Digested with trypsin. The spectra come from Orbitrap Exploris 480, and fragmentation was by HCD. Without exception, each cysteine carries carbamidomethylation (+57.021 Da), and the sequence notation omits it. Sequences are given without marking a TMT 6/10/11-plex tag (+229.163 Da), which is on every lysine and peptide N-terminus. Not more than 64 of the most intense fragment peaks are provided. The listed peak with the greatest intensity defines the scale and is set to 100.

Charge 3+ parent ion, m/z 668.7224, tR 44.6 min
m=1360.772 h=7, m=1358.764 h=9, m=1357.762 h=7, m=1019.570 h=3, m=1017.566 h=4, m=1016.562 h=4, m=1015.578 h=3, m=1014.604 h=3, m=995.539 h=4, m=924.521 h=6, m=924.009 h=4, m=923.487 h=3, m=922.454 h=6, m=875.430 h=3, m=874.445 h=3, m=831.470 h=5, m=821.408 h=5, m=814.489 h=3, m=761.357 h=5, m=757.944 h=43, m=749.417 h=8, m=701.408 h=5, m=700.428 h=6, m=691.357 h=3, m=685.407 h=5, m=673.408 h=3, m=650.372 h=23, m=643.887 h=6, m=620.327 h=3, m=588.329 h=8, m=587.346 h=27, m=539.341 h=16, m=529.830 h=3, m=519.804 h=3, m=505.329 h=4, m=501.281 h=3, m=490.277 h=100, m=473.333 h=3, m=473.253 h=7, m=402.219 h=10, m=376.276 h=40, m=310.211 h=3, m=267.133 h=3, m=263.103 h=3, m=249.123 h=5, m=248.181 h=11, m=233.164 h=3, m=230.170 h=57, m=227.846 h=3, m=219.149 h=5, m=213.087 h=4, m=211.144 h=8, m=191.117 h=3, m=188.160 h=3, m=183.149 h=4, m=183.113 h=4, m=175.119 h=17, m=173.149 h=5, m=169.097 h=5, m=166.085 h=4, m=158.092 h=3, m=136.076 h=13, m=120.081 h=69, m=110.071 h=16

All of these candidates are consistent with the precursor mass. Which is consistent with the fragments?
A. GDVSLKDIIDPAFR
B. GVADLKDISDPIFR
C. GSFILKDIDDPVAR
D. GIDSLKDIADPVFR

A

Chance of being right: 99%
Marked peaks: 120.08 [imm(F)]; 158.09 [y1-NH3]; 169.10 [PA internal]; 175.12 [y1]; 213.09 [DP internal]; 230.17 [tag ion]; 402.22 [b2]; 473.25 [y4-NH3]; 490.28 [y4]; 501.28 [b3]; 529.83 [b6^2+]; 587.35 [b7^2+]; 643.89 [b8^2+]; 673.41 [a5]; 700.43 [b9^2+]; 701.41 [b5]; 749.42 [b10-NH3^2+]; 757.94 [b10^2+]; 831.47 [y7]